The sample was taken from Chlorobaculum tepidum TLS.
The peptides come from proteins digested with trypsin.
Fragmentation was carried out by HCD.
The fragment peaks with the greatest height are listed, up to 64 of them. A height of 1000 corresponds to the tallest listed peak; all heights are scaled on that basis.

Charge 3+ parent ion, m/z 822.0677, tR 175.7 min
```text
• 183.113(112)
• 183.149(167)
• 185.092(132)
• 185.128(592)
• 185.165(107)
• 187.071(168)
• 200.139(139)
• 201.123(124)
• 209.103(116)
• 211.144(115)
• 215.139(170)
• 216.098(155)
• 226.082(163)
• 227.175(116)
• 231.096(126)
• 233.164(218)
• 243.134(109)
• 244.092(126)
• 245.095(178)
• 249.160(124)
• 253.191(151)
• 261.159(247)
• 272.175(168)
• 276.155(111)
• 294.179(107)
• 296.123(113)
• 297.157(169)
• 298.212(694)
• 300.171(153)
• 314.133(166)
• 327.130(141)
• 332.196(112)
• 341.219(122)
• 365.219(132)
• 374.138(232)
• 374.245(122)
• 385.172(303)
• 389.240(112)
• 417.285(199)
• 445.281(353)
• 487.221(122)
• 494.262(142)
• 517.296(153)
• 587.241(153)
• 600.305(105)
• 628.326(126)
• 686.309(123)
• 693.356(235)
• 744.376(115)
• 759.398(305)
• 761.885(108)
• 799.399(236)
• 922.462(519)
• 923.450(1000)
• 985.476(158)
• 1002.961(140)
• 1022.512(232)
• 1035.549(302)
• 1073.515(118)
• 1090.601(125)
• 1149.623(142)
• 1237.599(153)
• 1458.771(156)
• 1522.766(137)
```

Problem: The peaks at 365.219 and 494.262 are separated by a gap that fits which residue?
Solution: The gap equals 129.043 and corresponds to glutamate (E), which has a residue mass of 129.043.

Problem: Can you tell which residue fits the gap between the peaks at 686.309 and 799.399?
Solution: The spacing comes out at 113.090. That corresponds to leucine or isoleucine (L/I), residue mass 113.084.

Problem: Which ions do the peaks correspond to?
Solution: y3 2+ 183.113, b2 187.071, y2 294.179, int QVL 341.219, y3 365.219, y4 494.262, b6 587.241, b7 686.309, y6 693.356, b8 799.399, y8 923.450, b9 985.476, y9 1022.512, y11 1237.599

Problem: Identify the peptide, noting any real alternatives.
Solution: ADSGQQVLWIENTVTEAQEAFK (high, 99%)
Likely co-fragmented peptide: ALLFIPSEAPM[Oxidation]ELLYNQGALEK (3+, m/z 821.77): b2 185.128, y2 276.155, b3 298.212, y3 389.240, b4 445.281, y5 517.296, y7 759.398, y8 922.462, y9 1035.549